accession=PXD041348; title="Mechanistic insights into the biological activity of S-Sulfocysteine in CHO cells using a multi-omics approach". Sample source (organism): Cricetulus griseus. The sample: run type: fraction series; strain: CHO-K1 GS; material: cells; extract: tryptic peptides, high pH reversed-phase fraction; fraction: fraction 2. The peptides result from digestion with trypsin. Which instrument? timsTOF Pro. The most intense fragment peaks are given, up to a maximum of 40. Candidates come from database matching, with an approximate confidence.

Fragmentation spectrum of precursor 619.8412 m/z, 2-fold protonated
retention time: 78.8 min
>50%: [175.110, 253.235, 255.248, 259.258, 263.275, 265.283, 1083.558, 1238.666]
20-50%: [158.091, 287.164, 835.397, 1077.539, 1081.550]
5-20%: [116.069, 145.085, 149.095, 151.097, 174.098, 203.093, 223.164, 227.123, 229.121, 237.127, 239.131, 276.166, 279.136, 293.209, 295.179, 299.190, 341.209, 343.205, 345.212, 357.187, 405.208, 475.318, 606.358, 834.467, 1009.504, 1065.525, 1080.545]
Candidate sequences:
* (+304.21)-VAMIDETR, 0.90
Modifications: a TMTpro tag on the N-terminus | Chemical formula: C46[13C]7H92N12[15N]2O17S | Precursor error: +1.4 ppm | Intensity explained: 18% | Cleavages seen: 5 of 7 | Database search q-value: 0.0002 | Precursor neutral mass: 1237.668 Da | Stretches of unproven order: I4-D5, T7-R8
Labelled peaks:
y2 276.166
y3 405.208
y7 835.397
b2 475.318
b3 606.358
b5 834.467
y1-NH3 158.091
precursor 1238.666